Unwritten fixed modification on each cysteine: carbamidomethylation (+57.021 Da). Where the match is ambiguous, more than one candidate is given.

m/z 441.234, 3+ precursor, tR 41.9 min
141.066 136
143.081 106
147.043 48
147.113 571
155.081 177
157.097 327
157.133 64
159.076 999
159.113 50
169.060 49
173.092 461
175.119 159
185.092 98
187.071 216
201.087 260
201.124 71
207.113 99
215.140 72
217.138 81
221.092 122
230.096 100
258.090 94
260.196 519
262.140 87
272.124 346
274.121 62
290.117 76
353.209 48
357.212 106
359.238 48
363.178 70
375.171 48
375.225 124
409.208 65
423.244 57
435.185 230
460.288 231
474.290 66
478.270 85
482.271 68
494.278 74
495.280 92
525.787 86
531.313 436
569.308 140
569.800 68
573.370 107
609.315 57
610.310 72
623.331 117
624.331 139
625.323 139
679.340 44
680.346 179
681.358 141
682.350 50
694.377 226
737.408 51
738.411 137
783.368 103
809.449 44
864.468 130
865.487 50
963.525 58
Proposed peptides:
  SPSSVN(-nh3)GHITLAR, 0.70
Measured neutral mass: 1320.680 Da
Assignments:
141.066 136 none
143.081 106 none
147.043 48 none
147.113 571 none
155.081 177 none
157.097 327 a2
157.133 64 none
159.076 999 none
159.113 50 none
169.060 49 none
173.092 461 none
175.119 159 y1
185.092 98 b2
187.071 216 none
201.087 260 none
201.124 71 none
207.113 99 none
215.140 72 none
217.138 81 none
221.092 122 none
230.096 100 none
258.090 94 none
260.196 519 none
262.140 87 none
272.124 346 b3
274.121 62 none
290.117 76 none
353.209 48 none
357.212 106 none
359.238 48 y3
363.178 70 none
375.171 48 none
375.225 124 y7-H2O^2
409.208 65 none
423.244 57 none
435.185 230 none
460.288 231 y4
474.290 66 none
478.270 85 none
482.271 68 y9^2
494.278 74 none
495.280 92 none
525.787 86 y10^2
531.313 436 none
569.308 140 y11^2
569.800 68 none
573.370 107 y5
609.315 57 y12-NH3^2
610.310 72 none
623.331 117 none
624.331 139 none
625.323 139 none
679.340 44 none
680.346 179 none
681.358 141 none
682.350 50 none
694.377 226 none
737.408 51 none
738.411 137 none
783.368 103 none
809.449 44 none
864.468 130 y8
865.487 50 none
963.525 58 y9

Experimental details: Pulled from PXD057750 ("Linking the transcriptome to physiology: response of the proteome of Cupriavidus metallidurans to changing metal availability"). organism=Cupriavidus metallidurans CH34. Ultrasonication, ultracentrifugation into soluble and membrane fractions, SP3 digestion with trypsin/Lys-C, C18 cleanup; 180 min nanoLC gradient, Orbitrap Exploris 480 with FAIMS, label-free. Conditions of this sample: medium: Tris-buffered mineral salt medium with sodium gluconate. Digested with trypsin. Spectra were recorded on Orbitrap Exploris 480 using HCD fragmentation.